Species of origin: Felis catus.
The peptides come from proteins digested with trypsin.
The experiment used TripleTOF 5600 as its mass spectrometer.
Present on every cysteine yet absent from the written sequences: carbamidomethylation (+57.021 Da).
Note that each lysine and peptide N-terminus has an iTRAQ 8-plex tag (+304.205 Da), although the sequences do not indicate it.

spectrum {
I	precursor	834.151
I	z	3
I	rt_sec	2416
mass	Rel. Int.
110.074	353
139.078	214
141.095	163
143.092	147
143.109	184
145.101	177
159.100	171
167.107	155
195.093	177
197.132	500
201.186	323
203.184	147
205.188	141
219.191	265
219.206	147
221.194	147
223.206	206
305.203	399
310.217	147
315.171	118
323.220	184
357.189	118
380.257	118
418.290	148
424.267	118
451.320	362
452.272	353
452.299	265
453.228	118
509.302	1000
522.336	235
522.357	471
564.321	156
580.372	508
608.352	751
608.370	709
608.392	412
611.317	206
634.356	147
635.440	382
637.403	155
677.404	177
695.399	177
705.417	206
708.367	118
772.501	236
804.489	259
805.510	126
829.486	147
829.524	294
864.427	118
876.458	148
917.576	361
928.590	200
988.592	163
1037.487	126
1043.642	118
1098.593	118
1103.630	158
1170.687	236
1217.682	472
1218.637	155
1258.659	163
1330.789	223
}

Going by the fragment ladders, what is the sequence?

Precursor m/z 834.151, charge 3+, neutral mass 2499.431 Da.

Start at 19.018 (water plus a proton) and follow the y series from the C-terminus:
y1 451.320: +432.302 = K(+304.21)
y2 522.357: +71.037 = A
y3 635.440: +113.083 = L/I
y4 772.501: +137.061 = H
y5 829.524: +57.023 = G
y6 928.590: +99.066 = V
y8 1170.687: +242.097 = a gap (could be N + Q, in either order)
Last y -> MH+ (whole peptide): 1329.75 = an open gap

b ions in order from the N-terminus, measured from a proton (1.007):
b2 509.302: +508.295 = a gap (could be F + G, after taking off the terminal +304.21, in either order)
b3 608.370: +99.068 = V
b4 705.417: +97.047 = P
b5 804.489: +99.072 = V
b6 917.576: +113.087 = L/I
b8 1103.630: +186.054 = a gap (could be A + D, or E + G, in either order)
b 1217.682: +114.052 = maybe N, or G + G

Given the precursor mass, the b ion at 1217.682 and the y ion at 1170.687 break bonds that are 113.08 apart: L/I

These steps get as far as [gap 508.295]VPVL[gap 186.054][gap 114.052]L[gap 242.097]VGHLAK, leaving the gaps open. L stands for leucine or isoleucine, which have the same mass.

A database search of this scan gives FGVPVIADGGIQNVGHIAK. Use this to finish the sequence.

[+304.2054]-FG accounts for the 508.295 gap (calc. 508.295).
AD accounts for the 186.054 gap (calc. 186.064).
GG accounts for the 114.052 gap (calc. 114.043).
QN accounts for the 242.097 gap (calc. 242.102).
Calculated mass 2499.442 Da; observed 2499.431 Da.

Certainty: 0.99
Identified fragments:
  451.320 y1
  522.357 y2
  635.440 y3
  772.501 y4
  829.524 y5
  928.590 y6
  1170.687 y8
  509.302 b2
  608.370 b3
  705.417 b4
  804.489 b5
  917.576 b6
  1103.630 b8
  1217.682 b10
  1330.789 b11
  580.372 a3
  110.074 imm H